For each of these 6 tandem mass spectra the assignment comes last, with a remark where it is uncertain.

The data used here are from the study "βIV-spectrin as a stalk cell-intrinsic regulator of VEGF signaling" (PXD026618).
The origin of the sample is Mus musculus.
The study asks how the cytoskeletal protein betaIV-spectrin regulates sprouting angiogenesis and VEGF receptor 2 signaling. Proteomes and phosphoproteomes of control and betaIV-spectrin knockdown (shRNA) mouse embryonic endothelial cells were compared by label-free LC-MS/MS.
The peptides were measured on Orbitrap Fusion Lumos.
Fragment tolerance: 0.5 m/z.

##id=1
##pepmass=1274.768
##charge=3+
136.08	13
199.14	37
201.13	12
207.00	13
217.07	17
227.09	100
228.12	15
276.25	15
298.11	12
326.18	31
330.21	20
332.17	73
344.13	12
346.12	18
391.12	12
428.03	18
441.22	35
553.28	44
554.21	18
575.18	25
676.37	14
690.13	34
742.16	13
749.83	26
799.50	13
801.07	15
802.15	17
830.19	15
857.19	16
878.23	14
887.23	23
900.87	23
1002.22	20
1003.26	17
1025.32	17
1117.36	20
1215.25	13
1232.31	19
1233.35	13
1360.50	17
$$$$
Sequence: no confident match

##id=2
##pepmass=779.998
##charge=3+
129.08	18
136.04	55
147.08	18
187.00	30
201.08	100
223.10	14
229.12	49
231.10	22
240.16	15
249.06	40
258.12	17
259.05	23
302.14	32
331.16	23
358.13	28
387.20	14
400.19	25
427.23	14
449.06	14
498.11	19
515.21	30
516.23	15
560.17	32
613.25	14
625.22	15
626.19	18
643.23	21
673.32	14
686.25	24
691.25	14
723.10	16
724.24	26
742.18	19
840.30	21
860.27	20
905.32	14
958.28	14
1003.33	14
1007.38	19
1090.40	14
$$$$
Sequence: unassigned

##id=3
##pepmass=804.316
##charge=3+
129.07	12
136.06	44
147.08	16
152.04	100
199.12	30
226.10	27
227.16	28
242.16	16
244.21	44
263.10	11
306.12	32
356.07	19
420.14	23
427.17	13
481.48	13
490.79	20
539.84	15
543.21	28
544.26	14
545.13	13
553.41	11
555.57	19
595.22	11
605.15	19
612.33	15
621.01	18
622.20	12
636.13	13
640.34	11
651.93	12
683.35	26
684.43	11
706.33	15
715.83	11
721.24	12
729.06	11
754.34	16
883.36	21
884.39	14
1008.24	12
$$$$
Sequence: SS[Phospho]PKEEVAS[Phospho]EPEEAAS[Phospho]PTTPK
Posterior probability: 0.60
Competing matches: S[Phospho]SPKEEVAS[Phospho]EPEEAAS[Phospho]PTTPK, 0.20; SS[Phospho]PKEEVAS[Phospho]EPEEAASPTT[Phospho]PK, 0.05; S[Phospho]S[Phospho]PKEEVASEPEEAAS[Phospho]PTTPK, 0.05
Same sequence; the site is what is uncertain.
From protein: Nucleolar protein 56 (Nop56, Q9D6Z1)
Fragment ions (first sequence):
mz,ion
244.21,y2
543.21,y5
227.16,y2-NH3 or a2
226.10,y2-H2O
683.35,y7-H3PO4
883.36,y9-H3PO4
555.57,y10++ or y11-H3PO4++
754.34,y8-H3PO4
147.08,y1
612.33,y6-H3PO4
884.39,y9-H3PO4 M+1
721.24,b6-NH3
129.07,y1-H2O
715.83,b12++
684.43,y7-H3PO4 M+1
640.34,b6-H3PO4

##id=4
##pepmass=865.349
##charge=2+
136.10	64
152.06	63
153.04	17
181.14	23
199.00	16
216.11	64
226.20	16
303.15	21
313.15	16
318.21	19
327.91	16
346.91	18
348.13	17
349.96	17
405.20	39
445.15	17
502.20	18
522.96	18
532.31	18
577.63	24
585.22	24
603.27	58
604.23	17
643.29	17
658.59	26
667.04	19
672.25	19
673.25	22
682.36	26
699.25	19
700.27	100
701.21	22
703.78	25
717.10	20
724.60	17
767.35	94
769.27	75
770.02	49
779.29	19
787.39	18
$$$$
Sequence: none found

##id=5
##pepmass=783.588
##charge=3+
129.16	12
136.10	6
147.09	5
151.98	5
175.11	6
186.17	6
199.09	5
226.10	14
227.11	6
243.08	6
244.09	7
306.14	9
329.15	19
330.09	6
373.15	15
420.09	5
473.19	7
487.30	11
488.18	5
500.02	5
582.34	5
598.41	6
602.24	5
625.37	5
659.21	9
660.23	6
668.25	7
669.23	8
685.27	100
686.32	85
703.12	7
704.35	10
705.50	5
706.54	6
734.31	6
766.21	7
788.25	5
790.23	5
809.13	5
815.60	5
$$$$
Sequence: unassigned

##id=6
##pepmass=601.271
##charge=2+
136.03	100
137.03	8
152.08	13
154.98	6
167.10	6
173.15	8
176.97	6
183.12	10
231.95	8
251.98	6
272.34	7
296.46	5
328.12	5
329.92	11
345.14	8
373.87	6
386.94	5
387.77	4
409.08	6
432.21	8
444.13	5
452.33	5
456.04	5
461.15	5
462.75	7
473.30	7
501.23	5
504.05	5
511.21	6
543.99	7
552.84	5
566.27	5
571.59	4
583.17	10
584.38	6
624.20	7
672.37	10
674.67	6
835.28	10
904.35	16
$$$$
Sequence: AQS[Phospho]YAQQLGR
Posterior probability: 0.99
Molecular formula: C47H77N16O19P
Backbone bonds with an ion: 5 of 9
From protein: Nitric oxide synthase 3 (Nos3, P70313)
Fragment ions:
mz,ion
136.03,imm(Y)
904.35,y8-H3PO4
672.37,y6
183.12,b2-NH3
583.17,b5-H2O
835.28,y7
231.95,y2
432.21,b4-H3PO4
345.14,y3
473.30,y4
328.12,y3-NH3